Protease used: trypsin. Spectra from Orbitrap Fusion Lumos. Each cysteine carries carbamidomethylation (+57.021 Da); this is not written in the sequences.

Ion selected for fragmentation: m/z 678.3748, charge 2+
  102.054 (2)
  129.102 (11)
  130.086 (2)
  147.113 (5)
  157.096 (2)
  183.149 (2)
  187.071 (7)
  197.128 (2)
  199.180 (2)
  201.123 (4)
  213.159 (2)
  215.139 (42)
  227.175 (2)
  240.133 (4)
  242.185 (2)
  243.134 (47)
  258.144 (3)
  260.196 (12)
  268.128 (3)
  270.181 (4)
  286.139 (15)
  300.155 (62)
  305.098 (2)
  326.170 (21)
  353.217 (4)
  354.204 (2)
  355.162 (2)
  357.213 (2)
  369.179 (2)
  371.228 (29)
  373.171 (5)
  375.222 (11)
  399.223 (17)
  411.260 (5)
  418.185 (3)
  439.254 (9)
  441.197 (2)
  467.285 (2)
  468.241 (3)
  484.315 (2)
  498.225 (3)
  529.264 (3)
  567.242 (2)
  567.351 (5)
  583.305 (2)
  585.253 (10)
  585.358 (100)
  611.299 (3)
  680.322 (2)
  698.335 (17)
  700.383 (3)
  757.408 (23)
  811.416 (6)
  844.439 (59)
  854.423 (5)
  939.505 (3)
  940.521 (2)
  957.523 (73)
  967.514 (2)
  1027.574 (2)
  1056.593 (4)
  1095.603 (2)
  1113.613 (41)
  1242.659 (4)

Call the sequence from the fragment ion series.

Given a precursor m/z of 678.3748 and a charge of 2+, the neutral mass equals 1354.735 Da.

y ladder, read from the C-terminal end, beginning with water plus a proton (19.018):
y1 147.113: +128.095 = K
y2 260.196: +113.083 = L/I
y3 375.222: +115.026 = D
y5 585.358: +210.136 = a gap (could be L/I + P, in either order)
y6 700.383: +115.025 = D
y7 757.408: +57.025 = G
y8 844.439: +87.031 = S
y9 957.523: +113.084 = L/I
y10 1056.593: +99.070 = V
y11 1113.613: +57.020 = G
y12 1242.659: +129.046 = E
Taking the last y ion from MH+ leaves 113.08 = L/I

b ladder as read from the N-terminus, with a proton (1.007) as the base:
b2 243.134: +242.127 = a gap (could be E + L/I, or K + N, in either order)
b3 300.155: +57.021 = G
b4 399.223: +99.068 = V

The steps fix LEGVLSGD{210.136}DLK, where a mass stands for residues that they leave open. L = Leu or Ile.

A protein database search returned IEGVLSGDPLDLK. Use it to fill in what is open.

Gap 210.136 -> PL (210.137)
Total: 1354.734 Da calculated, 1354.735 Da from the precursor.

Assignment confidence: 99%
Ion assignments: 147.113 = y1; 260.196 = y2; 375.222 = y3; 585.358 = y5; 700.383 = y6; 757.408 = y7; 844.439 = y8; 957.523 = y9; 1056.593 = y10; 1113.613 = y11; 1242.659 = y12; 243.134 = b2; 300.155 = b3; 399.223 = b4; 129.102 = y1-H2O; 130.086 = y1-NH3; 242.185 = y2-H2O; 357.213 = y3-H2O; 567.351 = y5-H2O; 939.505 = y9-H2O; 1095.603 = y11-H2O; 215.139 = a2; 371.228 = a4; 157.096 = int. GV; 187.071 = int. EG; 201.123 = int. LS; 213.159 = int. VL; 240.133 = int. LSG-H2O; 258.144 = int. LSG; 268.128 = int. EGV-H2O; 270.181 = int. GVL; 286.139 = int. EGV; 326.170 = int. DPL; 373.171 = int. LSGD; 439.254 = int. PLDL; 441.197 = int. DPLD; 102.054 = imm. E